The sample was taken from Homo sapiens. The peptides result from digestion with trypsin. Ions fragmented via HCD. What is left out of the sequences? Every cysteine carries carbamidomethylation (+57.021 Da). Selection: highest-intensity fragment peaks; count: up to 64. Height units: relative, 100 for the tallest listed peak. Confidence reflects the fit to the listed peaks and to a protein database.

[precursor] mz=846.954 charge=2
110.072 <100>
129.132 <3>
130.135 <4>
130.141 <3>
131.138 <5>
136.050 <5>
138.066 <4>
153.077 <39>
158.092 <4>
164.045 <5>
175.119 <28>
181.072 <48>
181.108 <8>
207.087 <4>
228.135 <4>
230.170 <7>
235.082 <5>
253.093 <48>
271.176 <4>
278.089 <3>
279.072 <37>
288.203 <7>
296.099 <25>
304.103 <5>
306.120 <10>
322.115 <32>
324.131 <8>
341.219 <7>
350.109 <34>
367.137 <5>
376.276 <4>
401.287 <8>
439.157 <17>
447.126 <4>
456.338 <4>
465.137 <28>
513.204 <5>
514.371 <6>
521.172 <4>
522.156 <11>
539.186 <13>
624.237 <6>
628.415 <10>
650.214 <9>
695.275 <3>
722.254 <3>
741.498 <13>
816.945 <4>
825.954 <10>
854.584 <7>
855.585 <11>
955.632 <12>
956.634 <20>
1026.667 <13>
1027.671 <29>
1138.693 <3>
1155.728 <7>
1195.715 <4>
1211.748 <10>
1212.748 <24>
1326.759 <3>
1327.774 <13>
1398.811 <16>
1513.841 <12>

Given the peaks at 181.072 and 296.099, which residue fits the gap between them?
Observed difference: 115.027. Matching residue: aspartate (D). Residue mass: 115.027.

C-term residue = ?
Arginine [R].

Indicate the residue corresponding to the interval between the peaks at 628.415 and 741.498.
The gap amounts to 113.083; the matching residue is leucine or isoleucine (L/I) at residue mass 113.084.

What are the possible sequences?
[Carbamyl]-HDADGQATLLNLLLR 0.99

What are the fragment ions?
| m/z | ion |
|---|---|
| 175.119 | y(1) |
| 288.203 | y(2) |
| 401.287 | y(3) |
| 514.371 | y(4) |
| 628.415 | y(5) |
| 741.498 | y(6) |
| 854.584 | y(7) |
| 955.632 | y(8) |
| 1026.667 | y(9) |
| 1211.748 | y(11) |
| 181.072 | b(1) |
| 296.099 | b(2) |
| 367.137 | b(3) |
| 539.186 | b(5) |
| 158.092 | y(1)-NH3 |
| 271.176 | y(2)-NH3 |
| 278.089 | b(2)-H2O |
| 521.172 | b(5)-H2O |
| 650.214 | b(6)-NH3 |
| 153.077 | a(1) |
| 228.135 | internal LN |
| 341.219 | internal LLN |
| 110.072 | immonium H |

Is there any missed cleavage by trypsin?
Count: 0.

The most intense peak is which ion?
The peak at m/z 110.072 is the ion immonium H, which here means the immonium ion of histidine.

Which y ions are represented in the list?
y1, y2, y3, y4, y5, y6, y7, y8, y9 and y11.

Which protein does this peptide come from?
26S proteasome non-ATPase regulatory subunit 3 (PSMD3, O43242), residues 242 to 256.